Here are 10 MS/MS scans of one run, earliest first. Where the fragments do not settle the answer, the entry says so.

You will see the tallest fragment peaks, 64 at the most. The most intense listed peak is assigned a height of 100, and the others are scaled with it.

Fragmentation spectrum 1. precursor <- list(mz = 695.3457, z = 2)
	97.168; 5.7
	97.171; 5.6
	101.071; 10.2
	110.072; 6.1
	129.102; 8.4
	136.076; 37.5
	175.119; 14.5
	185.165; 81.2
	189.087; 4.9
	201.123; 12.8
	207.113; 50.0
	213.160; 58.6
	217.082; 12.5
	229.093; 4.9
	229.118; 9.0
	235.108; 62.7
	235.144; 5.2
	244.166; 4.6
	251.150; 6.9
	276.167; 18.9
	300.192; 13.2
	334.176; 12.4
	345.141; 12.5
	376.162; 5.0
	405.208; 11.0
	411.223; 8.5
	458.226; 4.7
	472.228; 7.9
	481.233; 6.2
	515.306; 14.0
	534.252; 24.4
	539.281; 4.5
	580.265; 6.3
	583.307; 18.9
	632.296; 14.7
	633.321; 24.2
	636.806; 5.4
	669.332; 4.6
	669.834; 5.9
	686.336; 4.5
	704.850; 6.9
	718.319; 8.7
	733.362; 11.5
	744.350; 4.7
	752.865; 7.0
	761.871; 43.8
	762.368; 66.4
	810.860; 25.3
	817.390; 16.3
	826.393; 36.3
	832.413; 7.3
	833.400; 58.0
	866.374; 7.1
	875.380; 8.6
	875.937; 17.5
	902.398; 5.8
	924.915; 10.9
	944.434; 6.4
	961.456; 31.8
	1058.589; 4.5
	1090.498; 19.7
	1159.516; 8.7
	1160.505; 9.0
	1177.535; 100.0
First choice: VLSEQAQ[+0.9840]VEETR - 99%
Formula: C57H96N16O24
Taxon: Drosophila melanogaster
Peaks accounted for: imm Q at 101.07, y1 at 175.12, a2 at 185.17, SE-CO internal at 189.09, LS internal at 201.12, b2 at 213.16, SE internal at 217.08, Q[+0.9840]V internal at 229.12, y2 at 276.17, b3 at 300.19, SEQ internal at 345.14, y3 at 405.21, b4-H2O at 411.22, LSEQ internal at 458.23, y8-H2O(2+) at 472.23, y8(2+) at 481.23, y4 at 534.25, b5-H2O at 539.28, y10-H2O(2+) at 580.27, y5 at 633.32, y11-H2O(2+) at 636.81, precursor-H2O(2+) at 686.34, y6-H2O at 744.35, y6 at 762.37, y7 at 833.40, y8-NH3 at 944.43, y8 at 961.46, y9 at 1090.50, y10-H2O at 1159.52, y10-NH3 at 1160.51, y10 at 1177.54

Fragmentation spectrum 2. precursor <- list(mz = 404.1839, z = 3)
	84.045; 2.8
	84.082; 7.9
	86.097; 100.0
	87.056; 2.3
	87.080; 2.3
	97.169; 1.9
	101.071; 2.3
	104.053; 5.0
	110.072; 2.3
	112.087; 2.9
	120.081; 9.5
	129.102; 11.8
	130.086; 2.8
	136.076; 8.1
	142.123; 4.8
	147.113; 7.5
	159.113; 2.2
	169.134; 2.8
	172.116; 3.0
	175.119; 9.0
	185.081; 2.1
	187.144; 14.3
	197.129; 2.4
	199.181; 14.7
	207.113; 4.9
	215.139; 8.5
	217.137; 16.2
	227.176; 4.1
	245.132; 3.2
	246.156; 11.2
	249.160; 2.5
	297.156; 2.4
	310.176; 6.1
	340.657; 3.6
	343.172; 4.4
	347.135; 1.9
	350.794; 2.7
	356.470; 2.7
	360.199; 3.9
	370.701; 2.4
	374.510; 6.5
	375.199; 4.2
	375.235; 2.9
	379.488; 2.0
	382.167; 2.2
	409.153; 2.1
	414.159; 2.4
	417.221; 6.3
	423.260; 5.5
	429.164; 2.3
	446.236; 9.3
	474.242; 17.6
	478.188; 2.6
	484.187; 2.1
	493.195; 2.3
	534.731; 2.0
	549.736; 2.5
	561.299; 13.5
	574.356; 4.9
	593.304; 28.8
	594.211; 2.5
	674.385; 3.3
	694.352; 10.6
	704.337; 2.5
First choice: ILQESLGGNAR with an iron(III) ion in place of three protons (+52.911 Da) (unlocalised) - 90%
Peaks accounted for: imm Q-NH3 at 84.05, imm L/I at 86.10, imm N at 87.06, imm Q at 101.07, imm R-NH3 at 112.09, y1 at 175.12, a2 at 199.18, b2 at 227.18, y2 at 246.16, y3-NH3 at 343.17, y3 at 360.20, y4 at 417.22, y5 at 474.24

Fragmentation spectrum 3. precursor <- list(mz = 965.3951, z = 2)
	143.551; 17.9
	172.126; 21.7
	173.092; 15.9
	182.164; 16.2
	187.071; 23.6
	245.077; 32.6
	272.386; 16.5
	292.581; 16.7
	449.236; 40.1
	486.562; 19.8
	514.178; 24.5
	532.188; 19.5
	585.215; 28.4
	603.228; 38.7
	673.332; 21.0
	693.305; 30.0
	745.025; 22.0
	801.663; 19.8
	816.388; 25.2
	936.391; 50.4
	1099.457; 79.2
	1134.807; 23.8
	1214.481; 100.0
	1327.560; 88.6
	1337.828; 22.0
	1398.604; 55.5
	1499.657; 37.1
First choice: ADEDTALDYNQ[+0.9840]DESASGK - 55%; or ADEDTALDYN[+0.9840]QDESASGK - 45%
The site of the modification is ambiguous.
Taxon: Drosophila melanogaster
Peaks accounted for, assuming the first: TA internal at 173.09, b2 at 187.07, DE internal at 245.08, y5 at 449.24, b5-H2O at 514.18, b5 at 532.19, b6-H2O at 585.22, b6 at 603.23, y7 at 693.31, y9 at 936.39, y10 at 1099.46, y11 at 1214.48, y12 at 1327.56, y13 at 1398.60, y14 at 1499.66

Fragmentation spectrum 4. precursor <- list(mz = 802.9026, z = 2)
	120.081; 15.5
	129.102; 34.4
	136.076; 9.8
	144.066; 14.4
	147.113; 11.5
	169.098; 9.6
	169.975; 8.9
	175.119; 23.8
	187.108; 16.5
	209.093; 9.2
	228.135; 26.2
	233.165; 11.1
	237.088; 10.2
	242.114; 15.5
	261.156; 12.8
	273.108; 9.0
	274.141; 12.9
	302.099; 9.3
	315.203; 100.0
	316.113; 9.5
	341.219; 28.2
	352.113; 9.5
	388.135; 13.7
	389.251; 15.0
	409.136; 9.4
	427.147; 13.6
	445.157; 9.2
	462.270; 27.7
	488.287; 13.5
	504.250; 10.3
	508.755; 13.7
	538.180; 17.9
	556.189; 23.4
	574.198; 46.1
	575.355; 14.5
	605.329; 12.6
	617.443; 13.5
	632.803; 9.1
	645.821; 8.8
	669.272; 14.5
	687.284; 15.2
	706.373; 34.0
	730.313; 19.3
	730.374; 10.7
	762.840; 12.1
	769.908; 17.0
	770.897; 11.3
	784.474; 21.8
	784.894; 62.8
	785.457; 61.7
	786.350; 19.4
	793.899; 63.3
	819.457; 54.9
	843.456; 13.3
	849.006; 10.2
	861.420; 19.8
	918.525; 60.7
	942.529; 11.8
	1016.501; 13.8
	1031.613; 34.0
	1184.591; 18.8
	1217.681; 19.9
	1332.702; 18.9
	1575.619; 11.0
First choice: [+42.0106]-ETDGEIVITSEKNK - 85%
Formula: C67H113N17O28
Taxon: Drosophila melanogaster
Peaks accounted for: y1-H2O at 129.10, a1 at 144.07, y1 at 147.11, y2 at 261.16, b2 at 273.11, DGE internal at 302.10, b3 at 388.14, y3 at 389.25, b4-H2O at 427.15, b4 at 445.16, b5-H2O at 556.19, b5 at 574.20, y5 at 605.33, b6-H2O at 669.27, b6 at 687.28, y6 at 706.37, b7 at 786.35, precursor-H2O(2+) at 793.90, y7 at 819.46, y8 at 918.53, y9 at 1031.61, y11 at 1217.68, y12 at 1332.70

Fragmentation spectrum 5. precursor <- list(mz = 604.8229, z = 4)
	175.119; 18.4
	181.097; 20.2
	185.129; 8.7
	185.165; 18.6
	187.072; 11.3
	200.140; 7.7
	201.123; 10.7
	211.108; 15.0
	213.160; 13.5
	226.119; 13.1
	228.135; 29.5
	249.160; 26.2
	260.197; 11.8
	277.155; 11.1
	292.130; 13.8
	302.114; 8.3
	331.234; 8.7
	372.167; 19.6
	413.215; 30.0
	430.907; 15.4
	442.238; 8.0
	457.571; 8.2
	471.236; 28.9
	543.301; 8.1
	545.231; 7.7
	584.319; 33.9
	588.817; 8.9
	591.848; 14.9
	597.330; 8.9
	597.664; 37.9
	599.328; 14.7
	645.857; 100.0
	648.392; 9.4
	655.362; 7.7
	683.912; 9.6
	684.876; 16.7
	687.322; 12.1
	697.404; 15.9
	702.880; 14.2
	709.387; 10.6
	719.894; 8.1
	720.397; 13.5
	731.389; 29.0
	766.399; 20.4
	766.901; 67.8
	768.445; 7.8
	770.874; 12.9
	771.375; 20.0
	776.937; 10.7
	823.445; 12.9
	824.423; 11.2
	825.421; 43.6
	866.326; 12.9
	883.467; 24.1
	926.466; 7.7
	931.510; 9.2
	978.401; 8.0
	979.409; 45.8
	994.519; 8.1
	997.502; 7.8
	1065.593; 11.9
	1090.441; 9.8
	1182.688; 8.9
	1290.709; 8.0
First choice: SFHVILADAGNPQNSYKLEALK via the M+1 peak - 99%
Formula: C109H171N29O33
Peaks accounted for: y2 at 260.20, y3 at 331.23, b3 at 372.17, y11(3+) at 430.91, b8(2+) at 442.24, b4 at 471.24, b5 at 584.32, y10-NH3(2+) at 588.82, y10(2+) at 597.33, y11(2+) at 645.86, b6 at 697.40, y12(2+) at 702.88, y13(2+) at 731.39, y14(2+) at 766.90, b7 at 768.45, y15(2+) at 824.42, b8 at 883.47, y9 at 1065.59, y11 at 1290.71

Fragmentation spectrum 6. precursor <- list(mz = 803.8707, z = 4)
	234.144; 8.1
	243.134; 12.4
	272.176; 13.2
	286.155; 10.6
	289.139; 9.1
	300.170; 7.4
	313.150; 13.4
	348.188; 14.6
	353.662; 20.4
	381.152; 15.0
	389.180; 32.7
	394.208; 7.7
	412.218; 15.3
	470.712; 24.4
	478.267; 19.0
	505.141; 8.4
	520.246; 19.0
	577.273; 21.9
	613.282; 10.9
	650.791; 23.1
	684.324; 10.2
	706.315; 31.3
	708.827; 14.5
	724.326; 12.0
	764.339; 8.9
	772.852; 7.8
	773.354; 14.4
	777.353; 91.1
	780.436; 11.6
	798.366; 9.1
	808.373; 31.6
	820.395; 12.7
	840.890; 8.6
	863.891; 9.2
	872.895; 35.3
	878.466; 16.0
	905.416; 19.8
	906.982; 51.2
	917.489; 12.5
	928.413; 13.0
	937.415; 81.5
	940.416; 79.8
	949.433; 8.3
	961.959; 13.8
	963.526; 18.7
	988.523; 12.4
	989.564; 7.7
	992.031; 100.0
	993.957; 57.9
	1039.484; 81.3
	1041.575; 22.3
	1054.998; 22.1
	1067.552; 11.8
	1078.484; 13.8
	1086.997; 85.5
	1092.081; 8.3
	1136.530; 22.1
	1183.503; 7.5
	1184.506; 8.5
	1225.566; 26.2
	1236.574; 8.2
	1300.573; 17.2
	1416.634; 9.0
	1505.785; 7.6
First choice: HAGDPVEAYVWLEEAQSM[+15.9949]DTADRYINSK via the M+1 peak - 99%
Formula: C139H207N37O49S
Taxon: Drosophila melanogaster
Peaks accounted for: y2 at 234.14, LE internal at 243.13, WL-CO internal at 272.18, VW internal at 286.16, b6(2+) at 289.14, WL internal at 300.17, y3 at 348.19, b7(2+) at 353.66, b4 at 381.15, b8(2+) at 389.18, b9(2+) at 470.71, b10(2+) at 520.25, b6 at 577.27, b11(2+) at 613.28, b7 at 706.32, y12(2+) at 708.83, y13-NH3(2+) at 764.34, y13(2+) at 772.85, y13(2+)+i at 773.35, b8 at 777.35, y6 at 780.44, y14(2+) at 808.37, y15-CH4SO(2+) at 840.89, y15-H2O(2+) at 863.89, y15(2+) at 872.90, y16-CH4SO(2+) at 905.42, y16-H2O(2+) at 928.41, y16(2+) at 937.42, b9 at 940.42, y17-CH4SO(2+) at 961.96, y17(2+) at 993.96, b10 at 1039.48, y18-CH4SO(2+) at 1055.00, y9 at 1067.55, y18-NH3(2+) at 1078.48, y18(2+) at 1087.00, y19(2+) at 1136.53, b11 at 1225.57, y12 at 1416.63

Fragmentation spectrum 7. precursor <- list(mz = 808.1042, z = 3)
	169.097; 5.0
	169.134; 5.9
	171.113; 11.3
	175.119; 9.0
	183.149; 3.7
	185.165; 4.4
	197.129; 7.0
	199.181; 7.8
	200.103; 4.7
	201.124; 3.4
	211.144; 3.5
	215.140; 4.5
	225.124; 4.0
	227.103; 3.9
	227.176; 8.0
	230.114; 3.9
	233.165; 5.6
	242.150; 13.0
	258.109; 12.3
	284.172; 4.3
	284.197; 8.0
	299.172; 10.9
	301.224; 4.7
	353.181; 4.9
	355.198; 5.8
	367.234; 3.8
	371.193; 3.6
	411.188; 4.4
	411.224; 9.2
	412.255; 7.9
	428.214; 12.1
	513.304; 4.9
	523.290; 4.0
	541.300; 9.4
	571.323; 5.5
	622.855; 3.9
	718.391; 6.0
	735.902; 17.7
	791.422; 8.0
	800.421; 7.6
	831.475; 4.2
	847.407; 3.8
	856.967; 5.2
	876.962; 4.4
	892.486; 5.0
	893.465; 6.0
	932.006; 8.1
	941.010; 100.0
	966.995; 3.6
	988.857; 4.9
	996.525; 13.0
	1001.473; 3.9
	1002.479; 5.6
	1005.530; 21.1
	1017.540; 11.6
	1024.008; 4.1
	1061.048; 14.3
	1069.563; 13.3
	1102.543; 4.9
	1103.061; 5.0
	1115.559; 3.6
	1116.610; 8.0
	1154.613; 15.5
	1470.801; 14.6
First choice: IGLQEPAIEPEKVGELFSLSHK via the M+1 peak - 99%
Formula: C110H177N27O34
Taxon: Drosophila melanogaster
Peaks accounted for: PA internal at 169.10, b2 at 171.11, SL internal at 201.12, EP internal at 227.10, QE-CO internal at 230.11, LQ internal at 242.15, QE internal at 258.11, y2 at 284.17, b3 at 284.20, GLQ internal at 299.17, LQE-H2O internal at 353.18, PEK internal at 355.20, LQE internal at 371.19, EPAI internal at 411.22, b4 at 412.26, GLQE internal at 428.21, a5 at 513.30, b5-H2O at 523.29, b5 at 541.30, y5 at 571.32, y11(2+) at 622.86, y6 at 718.39, y13(2+) at 735.90, y14-H2O(2+) at 791.42, y14(2+) at 800.42, y7 at 831.48, y15(2+) at 856.97, y16(2+) at 892.49, y17-H2O(2+) at 932.01, y17(2+) at 941.01, y18-H2O(2+) at 996.53, y18(2+) at 1005.53, y9 at 1017.54, y10 at 1116.61, y21(2+) at 1154.61, y13 at 1470.80

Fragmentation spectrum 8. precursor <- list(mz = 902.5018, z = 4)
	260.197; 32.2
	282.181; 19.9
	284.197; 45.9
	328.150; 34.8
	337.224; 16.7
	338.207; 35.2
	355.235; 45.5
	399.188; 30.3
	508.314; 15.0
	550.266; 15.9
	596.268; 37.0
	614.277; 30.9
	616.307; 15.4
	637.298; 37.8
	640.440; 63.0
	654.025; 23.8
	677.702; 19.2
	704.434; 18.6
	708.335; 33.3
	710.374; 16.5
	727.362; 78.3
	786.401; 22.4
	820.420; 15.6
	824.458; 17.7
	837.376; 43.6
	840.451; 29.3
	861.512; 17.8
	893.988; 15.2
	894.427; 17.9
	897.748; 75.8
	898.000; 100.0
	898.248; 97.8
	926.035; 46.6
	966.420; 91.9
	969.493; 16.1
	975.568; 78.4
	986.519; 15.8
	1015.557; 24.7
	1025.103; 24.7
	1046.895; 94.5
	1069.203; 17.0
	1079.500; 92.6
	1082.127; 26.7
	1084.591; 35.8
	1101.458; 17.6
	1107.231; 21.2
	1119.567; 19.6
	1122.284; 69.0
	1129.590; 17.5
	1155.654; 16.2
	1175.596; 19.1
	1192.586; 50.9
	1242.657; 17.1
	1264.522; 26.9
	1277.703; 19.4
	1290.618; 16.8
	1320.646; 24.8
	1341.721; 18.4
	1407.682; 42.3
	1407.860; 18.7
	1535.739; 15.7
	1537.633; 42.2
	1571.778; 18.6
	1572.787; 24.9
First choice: QILLGAEAKENEFNVVEVNTPKDSVQIPIAVLK via the M+1 peak - 90%
Formula: C162H269N41O51
Taxon: Drosophila melanogaster
Peaks accounted for: y2 at 260.20, PIA internal at 282.18, LLG internal at 284.20, b3-H2O at 337.22, b3-NH3 at 338.21, b3 at 355.24, b5-NH3 at 508.31, y6 at 640.44, y13(2+) at 704.43, b15-NH3(2+) at 820.42, y16(2+) at 861.51, precursor-H2O(4+) at 897.75, precursor-NH3(4+) at 898.00, precursor-NH3(4+)+i at 898.25, y17(2+) at 926.04, y18(2+) at 975.57, y19(2+) at 1025.10, y29(3+) at 1046.90, y20(2+) at 1082.13, y30(3+) at 1084.59, y31(3+) at 1122.28, y21(2+) at 1155.65, y24(2+) at 1341.72, y13 at 1407.86

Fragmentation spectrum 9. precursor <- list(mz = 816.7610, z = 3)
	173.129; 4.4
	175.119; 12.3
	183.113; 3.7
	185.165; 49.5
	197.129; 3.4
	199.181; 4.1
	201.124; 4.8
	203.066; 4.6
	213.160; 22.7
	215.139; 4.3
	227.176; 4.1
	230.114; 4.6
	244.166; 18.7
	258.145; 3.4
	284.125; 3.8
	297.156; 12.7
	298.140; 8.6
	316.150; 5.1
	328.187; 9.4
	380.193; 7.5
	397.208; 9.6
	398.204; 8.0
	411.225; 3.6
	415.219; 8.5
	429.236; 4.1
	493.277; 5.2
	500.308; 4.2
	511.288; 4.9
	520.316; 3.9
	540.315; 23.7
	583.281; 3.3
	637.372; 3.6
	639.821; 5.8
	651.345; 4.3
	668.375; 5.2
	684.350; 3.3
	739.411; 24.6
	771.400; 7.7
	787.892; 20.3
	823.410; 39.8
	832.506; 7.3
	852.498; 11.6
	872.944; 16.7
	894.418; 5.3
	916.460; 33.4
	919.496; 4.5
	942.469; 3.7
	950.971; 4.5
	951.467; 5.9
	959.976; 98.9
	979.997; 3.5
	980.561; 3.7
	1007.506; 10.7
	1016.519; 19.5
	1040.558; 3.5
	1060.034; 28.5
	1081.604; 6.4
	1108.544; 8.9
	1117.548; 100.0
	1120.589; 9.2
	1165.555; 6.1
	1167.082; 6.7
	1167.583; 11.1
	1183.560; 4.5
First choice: SAFGSQLQ[+0.9840]YVTLATQIAQPAQPK - 50%; or SAFGSQ[+0.9840]LQYVTLATQIAQPAQPK - 35%
The site of the modification is ambiguous.
Taxon: Drosophila melanogaster
Peaks accounted for, assuming the first: y2 at 244.17, y5 at 540.32, y6-NH3 at 651.35, y6 at 668.38, y7 at 739.41, y8 at 852.50, y9 at 980.56, y10 at 1081.60, b11-H2O at 1165.56, b11 at 1183.56

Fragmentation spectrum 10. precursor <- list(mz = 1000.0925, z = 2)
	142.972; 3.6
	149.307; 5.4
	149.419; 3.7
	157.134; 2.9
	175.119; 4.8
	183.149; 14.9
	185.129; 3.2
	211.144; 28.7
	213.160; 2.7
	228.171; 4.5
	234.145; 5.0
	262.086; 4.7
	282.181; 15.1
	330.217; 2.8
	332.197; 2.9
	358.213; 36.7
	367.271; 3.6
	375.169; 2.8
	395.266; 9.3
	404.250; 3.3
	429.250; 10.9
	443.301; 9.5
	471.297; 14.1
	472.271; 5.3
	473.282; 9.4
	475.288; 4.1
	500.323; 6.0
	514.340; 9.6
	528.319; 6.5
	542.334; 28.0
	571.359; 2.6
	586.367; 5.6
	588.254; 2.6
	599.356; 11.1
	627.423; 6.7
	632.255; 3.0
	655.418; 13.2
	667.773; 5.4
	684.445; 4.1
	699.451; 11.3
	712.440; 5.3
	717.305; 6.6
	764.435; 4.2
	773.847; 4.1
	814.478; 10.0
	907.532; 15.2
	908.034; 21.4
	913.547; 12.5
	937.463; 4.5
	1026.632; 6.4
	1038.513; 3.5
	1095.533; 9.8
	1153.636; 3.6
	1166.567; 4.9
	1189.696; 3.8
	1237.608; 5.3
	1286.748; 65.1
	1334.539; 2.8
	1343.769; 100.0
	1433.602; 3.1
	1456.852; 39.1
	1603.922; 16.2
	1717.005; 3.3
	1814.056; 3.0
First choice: ALPLFLGPYLVDIIGGLAR via the M+1 peak - 99%
Formula: C97H156N22O23
Taxon: Drosophila melanogaster
Peaks accounted for: a2 at 157.13, y1 at 175.12, LP-CO internal at 183.15, b2 at 185.13, LP internal at 211.14, LV internal at 213.16, b3 at 282.18, PLF internal at 358.21, a4 at 367.27, b4 at 395.27, LPLF internal at 471.30, y5 at 473.28, a5 at 514.34, PLFLG internal at 528.32, b5 at 542.33, y6 at 586.37, a6 at 627.42, b6 at 655.42, a7 at 684.45, y7 at 699.45, b7 at 712.44, y8 at 814.48, y17(2+) at 907.53, y17(2+)+i at 908.03, y9 at 913.55, y10 at 1026.63, y11 at 1189.70, y12 at 1286.75, y13 at 1343.77, y14 at 1456.85, y15 at 1603.92, y16 at 1717.01, y17 at 1814.06

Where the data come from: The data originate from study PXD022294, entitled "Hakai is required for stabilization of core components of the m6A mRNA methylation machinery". Source species: Drosophila melanogaster. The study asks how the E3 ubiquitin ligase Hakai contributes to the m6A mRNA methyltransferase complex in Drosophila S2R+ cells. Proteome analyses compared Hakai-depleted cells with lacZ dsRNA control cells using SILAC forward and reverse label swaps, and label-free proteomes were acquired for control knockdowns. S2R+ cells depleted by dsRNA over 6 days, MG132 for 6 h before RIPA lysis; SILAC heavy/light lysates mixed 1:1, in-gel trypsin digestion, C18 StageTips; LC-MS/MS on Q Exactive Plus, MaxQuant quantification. Recorded for this sample: strain: S2R+; material: cells; genotype: control knockdown (lacZ dsRNA). Cleavage enzyme: trypsin. Spectra from Q Exactive Plus, fragmentation method HCD.